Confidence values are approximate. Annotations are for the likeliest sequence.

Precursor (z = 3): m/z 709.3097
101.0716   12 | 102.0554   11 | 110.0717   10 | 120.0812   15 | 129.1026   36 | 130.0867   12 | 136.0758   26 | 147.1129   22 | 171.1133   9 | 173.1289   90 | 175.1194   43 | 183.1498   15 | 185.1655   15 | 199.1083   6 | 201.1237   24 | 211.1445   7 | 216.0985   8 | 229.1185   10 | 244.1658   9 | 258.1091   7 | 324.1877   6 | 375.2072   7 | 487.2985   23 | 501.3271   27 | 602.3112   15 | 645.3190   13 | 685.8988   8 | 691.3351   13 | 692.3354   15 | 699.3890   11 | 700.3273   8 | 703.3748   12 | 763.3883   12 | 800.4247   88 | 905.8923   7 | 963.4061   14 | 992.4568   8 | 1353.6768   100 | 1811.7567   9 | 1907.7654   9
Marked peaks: 175.1194 [y1 +R], 487.2985 [y4 +QAI], 703.3748 [y6 +TD], 800.4247 [y7 +P], 905.8923 [y17 2+], 963.4061 [y18 2+ +D], 201.1237 [b2 +SI], 173.1289 [a2], 101.0716 [Imm-Q], 102.0554 [Imm-E]
Best match: SIDGTADDEDEGVPTDQAIR and a sodium ion in place of a proton (+21.982 Da), position not fixed by the fragments (0.40)
Neutral mass: 2124.907 Da

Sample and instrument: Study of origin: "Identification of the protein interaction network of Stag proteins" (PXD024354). The sample analysed here came from Homo sapiens. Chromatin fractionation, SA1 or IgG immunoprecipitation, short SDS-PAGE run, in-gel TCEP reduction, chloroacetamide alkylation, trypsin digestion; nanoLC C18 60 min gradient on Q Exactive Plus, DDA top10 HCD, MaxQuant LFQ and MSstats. Experimental condition: strain: HCT116 RAD21-mAID-mClover OsTIR1; material: chromatin-bound protein immunoprecipitate. Digested with trypsin. Fragments with a clear isotope pattern were recalculated as singly charged ions.